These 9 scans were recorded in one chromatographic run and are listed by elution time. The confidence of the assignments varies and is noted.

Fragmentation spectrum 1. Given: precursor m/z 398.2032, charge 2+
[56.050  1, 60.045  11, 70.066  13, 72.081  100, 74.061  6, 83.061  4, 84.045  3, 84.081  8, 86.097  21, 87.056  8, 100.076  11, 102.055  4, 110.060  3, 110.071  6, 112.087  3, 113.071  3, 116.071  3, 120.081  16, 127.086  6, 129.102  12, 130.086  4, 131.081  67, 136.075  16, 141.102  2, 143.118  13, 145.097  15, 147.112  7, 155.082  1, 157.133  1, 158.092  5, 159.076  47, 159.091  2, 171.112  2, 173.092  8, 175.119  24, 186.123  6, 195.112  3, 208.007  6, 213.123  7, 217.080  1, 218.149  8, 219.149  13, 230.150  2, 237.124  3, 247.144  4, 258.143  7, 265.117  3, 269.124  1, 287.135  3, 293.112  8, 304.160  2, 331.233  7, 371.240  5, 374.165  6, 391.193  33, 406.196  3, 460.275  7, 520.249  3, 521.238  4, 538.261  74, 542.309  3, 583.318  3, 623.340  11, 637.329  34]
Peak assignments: y1 +R (175.119), y2 +E (304.160), y3 +S (391.193), y4 +F (538.261), y5 +V (637.329), b2 +SA (159.076), b3 +V (258.143), y1-NH3 (158.092), y2-NH3 (287.135), y3-NH3 (374.165), y4-H2O (520.249), y4-NH3 (521.238), a1 (60.045), a2 (131.081), a3 (230.150), internal AV-CO (143.118), internal AV (171.112), internal SE (217.080), internal VF-CO (219.149), internal VF (247.144), Imm-V (72.081), Imm-E-H2O (84.045), Imm-E (102.055), Imm-R-NH3 (112.087), Imm-F (120.081)
Putative peptide: SAVFSER, probability 99%
Precursor mass error: -0.5 ppm
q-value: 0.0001
Taxon: Amycolatopsis mediterranei
Stretches of unproven order: S1-A2

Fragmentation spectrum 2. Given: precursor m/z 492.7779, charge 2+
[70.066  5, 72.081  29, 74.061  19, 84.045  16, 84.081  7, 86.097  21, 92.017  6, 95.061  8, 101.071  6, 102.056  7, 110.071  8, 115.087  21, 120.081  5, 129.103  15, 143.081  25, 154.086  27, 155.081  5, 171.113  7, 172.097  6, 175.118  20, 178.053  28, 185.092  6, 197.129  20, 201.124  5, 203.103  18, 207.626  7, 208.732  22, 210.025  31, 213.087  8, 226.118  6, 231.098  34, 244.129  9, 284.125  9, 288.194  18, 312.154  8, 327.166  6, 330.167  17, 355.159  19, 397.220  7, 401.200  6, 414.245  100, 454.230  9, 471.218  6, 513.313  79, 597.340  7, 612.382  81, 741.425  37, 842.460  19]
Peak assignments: y1 +R (175.118), y4 +PAA (414.245), y5 +V (513.313), y6 +V (612.382), y7 +E (741.425), b2 +AA (143.081), b3 +T (244.129), y4-NH3 (397.220), b3-H2O (226.118), b4-H2O (355.159), b5-H2O (454.230), a2 (115.087), internal VP (197.129), internal TE-CO (203.103), internal TE-H2O (213.087), internal TE (231.098), internal TEV-H2O (312.154), internal TEV (330.167), internal ATEV (401.200), Imm-P (70.066), Imm-V (72.081), Imm-T (74.061), Imm-E-H2O (84.045), Imm-E (102.056)
Putative peptide: AATEVVPAAR, probability 99%
Precursor mass error: +1.3 ppm
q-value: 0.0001
Taxon: Amycolatopsis mediterranei
Stretches of unproven order: P7-A9

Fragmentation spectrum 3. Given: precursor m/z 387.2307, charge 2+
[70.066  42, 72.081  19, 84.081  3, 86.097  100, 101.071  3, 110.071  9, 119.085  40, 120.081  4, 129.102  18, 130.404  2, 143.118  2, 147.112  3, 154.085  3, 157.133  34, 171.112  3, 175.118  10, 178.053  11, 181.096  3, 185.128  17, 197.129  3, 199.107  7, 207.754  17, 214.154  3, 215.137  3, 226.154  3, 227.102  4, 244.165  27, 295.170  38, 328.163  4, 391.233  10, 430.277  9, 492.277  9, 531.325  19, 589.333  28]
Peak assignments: y1 +K (147.112), y2 +P (244.165), y3 +F (391.233), y4 +T (492.277), y5 +P (589.333), y5++ (295.170), b2 +IA (185.128), y1-H2O (129.102), y2-H2O (226.154), a2 (157.133), internal PT-CO (171.112), internal PT-H2O (181.096), internal PT (199.107), Imm-P (70.066), Imm-K-NH3 (84.081), Imm-L/I (86.097), Imm-F (120.081)
Putative peptide: IAPTFPK, probability 99%
Precursor mass error: -1.9 ppm
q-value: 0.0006
Taxon: Amycolatopsis mediterranei
Stretches of unproven order: I1-A2

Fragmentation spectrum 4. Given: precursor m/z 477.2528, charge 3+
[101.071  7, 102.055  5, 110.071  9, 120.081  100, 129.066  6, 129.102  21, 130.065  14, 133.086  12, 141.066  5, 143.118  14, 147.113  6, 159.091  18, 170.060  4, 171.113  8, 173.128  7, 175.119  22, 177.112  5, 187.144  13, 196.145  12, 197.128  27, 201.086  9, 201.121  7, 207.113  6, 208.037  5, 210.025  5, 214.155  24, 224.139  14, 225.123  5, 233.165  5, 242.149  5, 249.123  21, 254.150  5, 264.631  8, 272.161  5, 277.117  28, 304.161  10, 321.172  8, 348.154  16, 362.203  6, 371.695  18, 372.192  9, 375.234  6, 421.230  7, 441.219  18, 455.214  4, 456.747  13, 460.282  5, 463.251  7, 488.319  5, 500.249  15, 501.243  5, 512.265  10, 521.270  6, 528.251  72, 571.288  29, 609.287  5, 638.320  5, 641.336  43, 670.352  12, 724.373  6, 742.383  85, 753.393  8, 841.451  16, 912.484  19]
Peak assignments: y1 +R (175.119), y2 +E (304.161), y3 +H (441.219), y4 +S (528.251), y4++ (264.631), y5 +L (641.336), y5++ (321.172), y6 +T (742.383), y6++ (371.695), y7 +V (841.451), y7++ (421.230), y8 +A (912.484), y8++ (456.747), y9++ +E (521.270), b2 +QL (242.149), y6-H2O (724.373), y9-H2O++ (512.265), b2-H2O (224.139), b2-NH3 (225.123), b3-NH3 (372.192), b4-H2O (500.249), b5-H2O (571.288), b6-H2O (670.352), a1 (101.071), a2 (214.155), internal AV-CO (143.118), internal AV (171.113), internal VT-CO (173.128), internal EA (201.086), internal VT (201.121), internal FE-CO (249.123), internal AVT-H2O (254.150), internal AVT (272.161), internal FE (277.117), internal FEA (348.154), Imm-E (102.055), Imm-H (110.071), Imm-F (120.081)
Putative peptide: QLFEAVTLSHER, probability 99%
Precursor mass error: +0.3 ppm
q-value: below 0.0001
Taxon: Amycolatopsis mediterranei
Stretches of unproven order: Q1-L2

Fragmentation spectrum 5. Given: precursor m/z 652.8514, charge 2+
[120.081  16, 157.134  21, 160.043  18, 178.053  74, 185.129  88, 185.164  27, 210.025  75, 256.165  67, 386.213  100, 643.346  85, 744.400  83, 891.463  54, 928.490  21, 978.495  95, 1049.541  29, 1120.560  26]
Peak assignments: y4 (386.213), y7 +GSI (643.346), y8 +T (744.400), y9 +F (891.463), y10 +S (978.495), y11 +A (1049.541), y12 +A (1120.560), b2 +IA (185.129), b3 +A (256.165), a2 (157.134), Imm-F (120.081)
Putative peptide: IAAASFTGSIPGGR, probability 99%
Precursor mass error: -0.2 ppm
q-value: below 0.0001
Taxon: Amycolatopsis mediterranei
Stretches of unproven order: I1-A2, G8-I10, P11-R14

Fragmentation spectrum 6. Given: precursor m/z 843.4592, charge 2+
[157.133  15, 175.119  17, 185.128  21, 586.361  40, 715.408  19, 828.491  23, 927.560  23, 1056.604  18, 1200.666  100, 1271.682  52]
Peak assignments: y1 +R (175.119), y5 (586.361), y6 +E (715.408), y7 +L (828.491), y8 +V (927.560), y9 +E (1056.604), y11 +GS (1200.666), y12 +A (1271.682), b2 +LA (185.128), a2 (157.133)
Putative peptide: LAETAGSEVLEGLIQR, probability 99%
Precursor mass error: +2.5 ppm
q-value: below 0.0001
Taxon: Amycolatopsis mediterranei
Stretches of unproven order: L1-A2, E3-T4, G6-S7, G12-Q15

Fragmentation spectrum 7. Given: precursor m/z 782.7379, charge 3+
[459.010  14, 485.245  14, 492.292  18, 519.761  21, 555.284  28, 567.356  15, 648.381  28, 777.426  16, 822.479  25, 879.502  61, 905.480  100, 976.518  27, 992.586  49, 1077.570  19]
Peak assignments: y4 (492.292), y6 +GV (648.381), y7 +E (777.426), y9 +GA (905.480), y10 +A (976.518), y11 +T (1077.570)
Putative peptide: LLGNVGSAADASAAATAGAEGVGLFR, probability 60%

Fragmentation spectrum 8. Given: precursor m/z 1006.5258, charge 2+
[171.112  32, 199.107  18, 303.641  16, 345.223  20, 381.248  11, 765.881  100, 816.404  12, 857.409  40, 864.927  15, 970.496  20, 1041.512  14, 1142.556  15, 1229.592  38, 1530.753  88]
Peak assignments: y3 +GLR (345.223), y7 (857.409), y8 +L (970.496), y14 (1530.753), y14++ (765.881), y15++ +T (816.404), y16++ +P (864.927), b2 +LG (171.112), b4 +IP (381.248), internal PT (199.107)
Putative peptide: LGIPTPGFSTALAYYDGLR, probability 90%
Precursor mass error: -2.2 ppm
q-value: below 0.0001
Taxon: Amycolatopsis mediterranei
Stretches of unproven order: L1-G2, P6-A11, A13-D16, G17-R19

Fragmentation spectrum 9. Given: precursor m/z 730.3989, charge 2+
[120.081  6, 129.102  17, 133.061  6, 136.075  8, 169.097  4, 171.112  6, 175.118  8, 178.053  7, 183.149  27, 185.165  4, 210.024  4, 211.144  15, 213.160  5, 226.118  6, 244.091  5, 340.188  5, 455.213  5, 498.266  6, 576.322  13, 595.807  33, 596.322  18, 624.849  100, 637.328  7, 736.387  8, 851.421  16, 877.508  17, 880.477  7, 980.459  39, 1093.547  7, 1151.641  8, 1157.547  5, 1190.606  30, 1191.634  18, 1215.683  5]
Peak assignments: y1 +R (175.118), y5 (637.328), y6 +V (736.387), y7 +D (851.421), y8 +E (980.459), y9 +I (1093.547), y10 +P (1190.606), y10++ (595.807), b2 +LG (171.112), internal PIE (340.188), internal PIED (455.213), Imm-Y (136.075)
Putative peptide: LGVPIEDVYEGLR, probability 90%
Precursor mass error: +7.8 ppm
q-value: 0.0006
Taxon: Amycolatopsis mediterranei
Stretches of unproven order: L1-G2, Y9-L12

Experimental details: The analysed material came from Amycolatopsis mediterranei S699. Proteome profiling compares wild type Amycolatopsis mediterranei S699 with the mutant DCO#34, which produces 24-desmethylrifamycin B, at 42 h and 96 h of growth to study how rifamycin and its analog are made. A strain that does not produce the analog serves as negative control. Cells lysed in SDS/DTT buffer with heat-freeze cycles and bead beating, acetone/TCA precipitation, trypsin digestion (in-solution or in-gel), nanoLC C18 reversed-phase with data-dependent MS/MS on an Orbitrap. Recorded for this sample: material: cells. Protease for the digest: trypsin. Spectra from Q Exactive.